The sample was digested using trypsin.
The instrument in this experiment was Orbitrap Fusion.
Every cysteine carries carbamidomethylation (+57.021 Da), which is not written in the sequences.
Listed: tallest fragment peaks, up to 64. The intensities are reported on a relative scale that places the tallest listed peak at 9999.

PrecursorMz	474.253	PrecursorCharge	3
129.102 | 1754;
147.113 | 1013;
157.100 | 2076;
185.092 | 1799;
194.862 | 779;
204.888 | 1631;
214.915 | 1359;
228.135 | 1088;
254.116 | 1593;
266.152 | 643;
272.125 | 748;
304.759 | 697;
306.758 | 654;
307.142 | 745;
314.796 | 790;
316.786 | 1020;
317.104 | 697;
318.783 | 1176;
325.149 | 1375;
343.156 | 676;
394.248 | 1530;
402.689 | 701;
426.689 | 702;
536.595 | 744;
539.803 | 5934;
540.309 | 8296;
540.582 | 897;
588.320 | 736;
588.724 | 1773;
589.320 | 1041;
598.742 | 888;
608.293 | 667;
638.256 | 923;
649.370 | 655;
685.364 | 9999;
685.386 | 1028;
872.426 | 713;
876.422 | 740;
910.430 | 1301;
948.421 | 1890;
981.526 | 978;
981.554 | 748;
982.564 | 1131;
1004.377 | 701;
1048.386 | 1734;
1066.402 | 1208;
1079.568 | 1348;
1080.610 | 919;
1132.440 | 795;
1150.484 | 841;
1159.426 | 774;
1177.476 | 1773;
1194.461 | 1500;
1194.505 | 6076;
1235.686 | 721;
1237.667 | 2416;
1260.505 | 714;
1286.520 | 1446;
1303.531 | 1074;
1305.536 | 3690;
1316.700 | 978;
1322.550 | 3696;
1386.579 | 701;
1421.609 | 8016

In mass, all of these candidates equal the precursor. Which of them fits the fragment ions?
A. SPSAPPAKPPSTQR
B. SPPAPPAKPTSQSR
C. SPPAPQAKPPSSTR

Selected: A, SPSAPPAKPPSTQR. The b and y ion matches total 8 for A, 1 for B and 1 for C.

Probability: 0.99
Fragment ions:
157.100 → a2
185.092 → b2
254.116 → b3-H2O
266.152 → int APP
272.125 → b3
325.149 → b4-H2O
343.156 → b4
394.248 → int PPAK
539.803 → y10²⁺
588.320 → y5
608.293 → b7
685.364 → y6
981.554 → y9
1316.700 → y13-NH3